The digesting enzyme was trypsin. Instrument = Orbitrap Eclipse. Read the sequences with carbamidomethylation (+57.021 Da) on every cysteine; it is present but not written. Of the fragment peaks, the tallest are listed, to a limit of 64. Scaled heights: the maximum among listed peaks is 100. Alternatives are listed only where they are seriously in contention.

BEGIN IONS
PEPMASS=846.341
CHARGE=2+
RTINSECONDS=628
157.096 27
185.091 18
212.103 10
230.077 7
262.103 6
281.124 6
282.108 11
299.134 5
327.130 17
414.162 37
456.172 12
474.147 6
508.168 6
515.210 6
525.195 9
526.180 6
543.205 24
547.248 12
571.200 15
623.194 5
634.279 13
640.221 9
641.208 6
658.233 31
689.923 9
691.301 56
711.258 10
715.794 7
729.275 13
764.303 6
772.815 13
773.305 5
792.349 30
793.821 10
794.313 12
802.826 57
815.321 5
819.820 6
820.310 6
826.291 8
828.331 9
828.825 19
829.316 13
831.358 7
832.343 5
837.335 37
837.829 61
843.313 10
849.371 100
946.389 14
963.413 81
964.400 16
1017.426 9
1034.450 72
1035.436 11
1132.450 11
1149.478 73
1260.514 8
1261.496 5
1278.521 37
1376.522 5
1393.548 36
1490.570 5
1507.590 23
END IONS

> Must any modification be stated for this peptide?
Modifications to report: none.

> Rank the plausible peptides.
SPNDEDANGTGSRENE
Conf.: 0.99

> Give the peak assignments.
157.10: a2, 185.09: b2, 212.10: internal PN, 230.08: internal ND, 262.10: y2, 281.12: b3-H2O, 282.11: b3-NH3, 299.13: b3, 327.13: internal PND, 414.16: b4, 456.17: internal PNDE, 474.15: internal NDED, 515.21: a5, 525.20: b5-H2O, 526.18: b5-NH3, 543.21: b5, 547.25: y4, 571.20: internal PNDED, 634.28: y5, 640.22: b6-H2O, 641.21: b6-NH3, 658.23: b6, 691.30: y6, 711.26: b7-H2O, 715.79: b14++, 729.28: b7, 764.30: b15-NH3++, 772.82: b15++, 792.35: y7, 793.82: y15-H2O++, 794.31: y15-NH3++, 802.83: y15++, 815.32: a8, 826.29: b8-NH3, 831.36: y8-H2O, 832.34: y8-NH3, 837.34: p-H2O++, 837.83: p-NH3++, 843.31: b8, 849.37: y8, 946.39: y9-NH3, 963.41: y9, 1017.43: y10-NH3, 1034.45: y10, 1132.45: y11-NH3, 1149.48: y11, 1260.51: y12-H2O, 1261.50: y12-NH3, 1278.52: y12, 1376.52: y13-NH3, 1393.55: y13, 1490.57: y14-NH3, 1507.59: y14